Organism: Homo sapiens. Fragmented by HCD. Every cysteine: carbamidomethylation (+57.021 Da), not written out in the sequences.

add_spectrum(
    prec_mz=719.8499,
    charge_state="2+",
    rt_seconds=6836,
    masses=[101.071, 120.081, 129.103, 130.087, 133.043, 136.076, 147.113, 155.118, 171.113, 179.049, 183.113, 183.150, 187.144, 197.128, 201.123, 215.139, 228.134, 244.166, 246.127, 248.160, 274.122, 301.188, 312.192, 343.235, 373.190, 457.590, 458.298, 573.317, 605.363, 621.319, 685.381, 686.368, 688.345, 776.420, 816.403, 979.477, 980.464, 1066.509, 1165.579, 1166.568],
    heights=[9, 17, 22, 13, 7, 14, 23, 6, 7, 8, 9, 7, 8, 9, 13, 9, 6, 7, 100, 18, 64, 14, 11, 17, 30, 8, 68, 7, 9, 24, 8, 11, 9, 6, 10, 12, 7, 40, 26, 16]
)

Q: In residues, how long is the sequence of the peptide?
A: Number of residues: 12.

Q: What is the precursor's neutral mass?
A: Neutral mass: 1437.685 Da; formula: (m/z − 1.00728) × 2.

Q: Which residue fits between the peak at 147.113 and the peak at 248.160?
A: Spacing 101.047 -> threonine (T), residue mass 101.048.

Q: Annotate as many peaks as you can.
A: 246.127 = a2; 458.298 = y4; 274.122 = b2; 1066.509 = y9; 373.190 = b3; 1165.579 = y10; 147.113 = y1; 129.103 = y1-H2O; 248.160 = y2; 343.235 = y3-H2O; 136.076 = Imm-Y; 130.087 = y1-NH3; 979.477 = y8; 312.192 = internal PLT; 816.403 = y7; 197.128 = internal LT-H2O; 215.139 = internal LT; 101.071 = Imm-Q; 688.345 = y6; 187.144 = internal LT-CO; 133.043 = a1; 573.317 = y5

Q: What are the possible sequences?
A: CLVSYQDDPLTK
Estimated probability: 0.99

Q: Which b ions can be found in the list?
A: b2 and b3.